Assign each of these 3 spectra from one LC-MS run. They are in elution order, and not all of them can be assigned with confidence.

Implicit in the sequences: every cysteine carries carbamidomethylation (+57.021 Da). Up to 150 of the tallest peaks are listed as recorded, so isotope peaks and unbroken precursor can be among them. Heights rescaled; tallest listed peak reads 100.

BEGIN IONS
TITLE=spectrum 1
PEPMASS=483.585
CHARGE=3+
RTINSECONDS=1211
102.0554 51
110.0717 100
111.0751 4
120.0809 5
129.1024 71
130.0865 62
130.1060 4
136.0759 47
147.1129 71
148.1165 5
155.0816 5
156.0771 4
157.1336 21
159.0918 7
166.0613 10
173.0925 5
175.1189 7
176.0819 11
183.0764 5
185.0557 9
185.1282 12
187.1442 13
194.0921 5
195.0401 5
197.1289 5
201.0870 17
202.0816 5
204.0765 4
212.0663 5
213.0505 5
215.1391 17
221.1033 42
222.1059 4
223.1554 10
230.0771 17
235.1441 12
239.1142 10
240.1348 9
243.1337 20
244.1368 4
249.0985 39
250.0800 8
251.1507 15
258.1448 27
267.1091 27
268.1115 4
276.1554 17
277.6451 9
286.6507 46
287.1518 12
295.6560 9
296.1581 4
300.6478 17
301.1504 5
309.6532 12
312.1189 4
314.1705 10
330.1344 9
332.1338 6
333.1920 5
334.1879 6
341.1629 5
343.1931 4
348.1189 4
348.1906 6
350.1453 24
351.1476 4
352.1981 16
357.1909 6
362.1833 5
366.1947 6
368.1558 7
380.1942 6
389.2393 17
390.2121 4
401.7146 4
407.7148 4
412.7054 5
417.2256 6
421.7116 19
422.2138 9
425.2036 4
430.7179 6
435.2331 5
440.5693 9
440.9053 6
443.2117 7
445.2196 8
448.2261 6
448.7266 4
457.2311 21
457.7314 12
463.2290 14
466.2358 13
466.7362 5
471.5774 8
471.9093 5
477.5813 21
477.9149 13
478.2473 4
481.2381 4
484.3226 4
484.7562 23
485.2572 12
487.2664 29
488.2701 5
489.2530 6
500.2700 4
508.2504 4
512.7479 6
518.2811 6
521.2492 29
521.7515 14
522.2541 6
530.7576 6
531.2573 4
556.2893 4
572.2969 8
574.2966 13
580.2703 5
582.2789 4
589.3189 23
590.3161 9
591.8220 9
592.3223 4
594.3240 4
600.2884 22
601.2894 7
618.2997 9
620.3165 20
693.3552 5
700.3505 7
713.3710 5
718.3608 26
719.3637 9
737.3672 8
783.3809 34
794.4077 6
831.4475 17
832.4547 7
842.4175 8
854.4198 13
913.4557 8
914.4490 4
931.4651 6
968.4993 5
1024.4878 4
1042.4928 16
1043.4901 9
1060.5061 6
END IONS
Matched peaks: 102.0554 -> a1 | 120.0809 -> immonium F | 129.1024 -> y1-18 | 130.0865 -> y1-17 | 130.1060 -> y1-18 13C | 147.1129 -> y1 | 148.1165 -> y1 13C | 258.1448 -> y2-18 | 276.1554 -> y2 | 389.2393 -> y3 | 440.5693 -> y10(3+) | 440.9053 -> y10(3+) 13C | 457.2311 -> b7-18(2+) | 457.7314 -> b7-18(2+) 13C | 466.2358 -> b7(2+) | 466.7362 -> b7(2+) 13C | 477.5813 -> p-18(3+) | 477.9149 -> p-18(3+) 13C | 478.2473 -> p-18(3+) 13C2 | 500.2700 -> y4-18 | 518.2811 -> y4 | 530.7576 -> b8(2+) | 531.2573 -> b8(2+) 13C | 913.4557 -> b7-18 | 931.4651 -> b7 | 1042.4928 -> b8-18 | 1043.4901 -> b8-18 13C | 1060.5061 -> b8
Call: EEFQRLQELQ(+0.98)K (prob. 60%)

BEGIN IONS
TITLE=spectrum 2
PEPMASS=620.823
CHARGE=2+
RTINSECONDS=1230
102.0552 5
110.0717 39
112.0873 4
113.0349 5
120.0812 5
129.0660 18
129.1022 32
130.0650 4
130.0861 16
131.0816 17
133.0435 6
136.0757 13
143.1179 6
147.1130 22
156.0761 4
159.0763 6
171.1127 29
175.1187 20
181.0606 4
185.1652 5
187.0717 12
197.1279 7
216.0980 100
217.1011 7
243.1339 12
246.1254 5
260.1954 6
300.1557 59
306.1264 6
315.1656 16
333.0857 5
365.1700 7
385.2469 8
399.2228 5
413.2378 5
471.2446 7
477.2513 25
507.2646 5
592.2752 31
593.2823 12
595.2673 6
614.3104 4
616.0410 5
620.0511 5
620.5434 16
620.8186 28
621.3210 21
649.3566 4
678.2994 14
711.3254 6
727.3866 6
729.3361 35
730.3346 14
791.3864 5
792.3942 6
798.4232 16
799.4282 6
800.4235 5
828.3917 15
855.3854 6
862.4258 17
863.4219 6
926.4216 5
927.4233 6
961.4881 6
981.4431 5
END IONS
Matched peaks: 102.0552 -> immonium E | 110.0717 -> immonium H | 129.1022 -> y1-18 | 130.0861 -> y1-17 | 133.0435 -> immonium C(cam) | 143.1179 -> a2 | 147.1130 -> y1 | 159.0763 -> int GE-28 | 171.1127 -> b2 | 187.0717 -> int GE | 243.1339 -> int EL | 260.1954 -> y2 | 300.1557 -> b3 | 333.0857 -> int N(+0.98)GC | 365.1700 -> y6(2+) | 399.2228 -> int GELV | 413.2378 -> b4 | 471.2446 -> y8(2+) | 477.2513 -> y4 | 592.2752 -> y5 | 593.2823 -> y5 13C | 620.8186 -> p(2+) | 621.3210 -> p(2+) 13C | 649.3566 -> b6 | 729.3361 -> y6 | 730.3346 -> y6 13C | 828.3917 -> y7 | 981.4431 -> b9
Call: LGELVHN(+0.98)GCIK (prob. 99%)
Share of listed intensity explained: 54%
Order not fixed by the main ion series: L1-G2, G8-C9

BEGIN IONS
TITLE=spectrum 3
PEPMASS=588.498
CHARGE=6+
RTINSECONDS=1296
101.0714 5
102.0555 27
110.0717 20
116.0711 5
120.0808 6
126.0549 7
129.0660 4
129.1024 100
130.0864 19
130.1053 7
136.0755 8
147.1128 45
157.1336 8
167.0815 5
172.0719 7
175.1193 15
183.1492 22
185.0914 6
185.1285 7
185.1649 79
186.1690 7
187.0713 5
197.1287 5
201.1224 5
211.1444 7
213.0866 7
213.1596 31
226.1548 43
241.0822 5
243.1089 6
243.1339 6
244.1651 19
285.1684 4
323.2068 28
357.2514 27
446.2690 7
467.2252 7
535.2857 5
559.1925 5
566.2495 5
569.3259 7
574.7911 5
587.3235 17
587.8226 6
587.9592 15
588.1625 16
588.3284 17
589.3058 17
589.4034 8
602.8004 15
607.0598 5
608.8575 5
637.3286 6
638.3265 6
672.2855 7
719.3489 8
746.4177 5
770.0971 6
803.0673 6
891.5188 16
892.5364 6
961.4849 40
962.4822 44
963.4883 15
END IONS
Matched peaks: 101.0714 -> immonium Q | 102.0555 -> immonium E | 129.1024 -> y1-18 | 130.0864 -> y1-17 | 130.1053 -> y1-18 13C | 147.1128 -> y1 | 226.1548 -> b2 | 285.1684 -> y5(2+) | 323.2068 -> b3 | 357.2514 -> y3 | 446.2690 -> y8(2+) | 535.2857 -> int PPKPD | 569.3259 -> y5 | 588.1625 -> p(6+) | 588.3284 -> p(6+) 13C | 608.8575 -> b11(2+) | 770.0971 -> y21(3+) | 891.5188 -> y8
Call: KPPPPTKVEELPPKPLEQGDETPKPPKPDPLK picked at isotope +2 (prob. 60%)

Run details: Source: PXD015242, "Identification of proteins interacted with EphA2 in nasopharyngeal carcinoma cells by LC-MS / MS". Sample species: Homo sapiens. Sample details: strain: 5-8F nasopharyngeal carcinoma cell line; material: cell lysate; health: nasopharyngeal carcinoma; extract: anti-EphA2 co-immunoprecipitate, SDS-PAGE in-gel tryptic digest. The protein sample was treated with trypsin for digestion. Fragment spectra were generated by HCD and measured on Q Exactive.